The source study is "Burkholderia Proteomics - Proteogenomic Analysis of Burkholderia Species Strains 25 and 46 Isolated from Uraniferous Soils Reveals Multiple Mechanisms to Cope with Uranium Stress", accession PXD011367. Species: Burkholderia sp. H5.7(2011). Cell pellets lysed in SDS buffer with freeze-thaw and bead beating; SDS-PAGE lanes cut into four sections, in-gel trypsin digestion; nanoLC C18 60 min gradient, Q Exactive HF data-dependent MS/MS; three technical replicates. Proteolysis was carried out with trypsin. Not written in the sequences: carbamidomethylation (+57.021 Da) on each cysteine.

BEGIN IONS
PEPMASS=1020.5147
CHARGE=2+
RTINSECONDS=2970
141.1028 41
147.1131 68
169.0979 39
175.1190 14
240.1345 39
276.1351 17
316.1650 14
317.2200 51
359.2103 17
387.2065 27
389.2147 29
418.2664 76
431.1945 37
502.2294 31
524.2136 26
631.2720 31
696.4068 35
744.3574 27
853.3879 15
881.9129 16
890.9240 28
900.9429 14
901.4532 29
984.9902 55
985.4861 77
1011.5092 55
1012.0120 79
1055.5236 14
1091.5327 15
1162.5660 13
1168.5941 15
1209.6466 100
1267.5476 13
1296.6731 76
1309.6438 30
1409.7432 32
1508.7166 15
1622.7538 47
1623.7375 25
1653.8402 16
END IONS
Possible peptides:
1. APAFDELSPSTELLETGIK + a sodium ion in place of a proton (+21.982 Da) (site open) (probable)
Peak labels: 141.1028 (a2), 147.1131 (y1), 169.0979 (b2), 240.1345 (b3), 316.1650 (int(PAF)), 317.2200 (y3), 359.2103 (a4), 387.2065 (b4), 418.2664 (y4), 431.1945 (int(PAFD)), 502.2294 (b5), 631.2720 (b6), 744.3574 (b7), 900.9429 (y16^2+), 984.9902 (y18^2+), 985.4861 (y18^2+ iso1), 1011.5092 (precursor-18^2+), 1012.0120 (precursor-17^2+), 1209.6466 (y11), 1267.5476 (b12), 1296.6731 (y12), 1409.7432 (y13), 1622.7538 (b15), 1653.8402 (y15)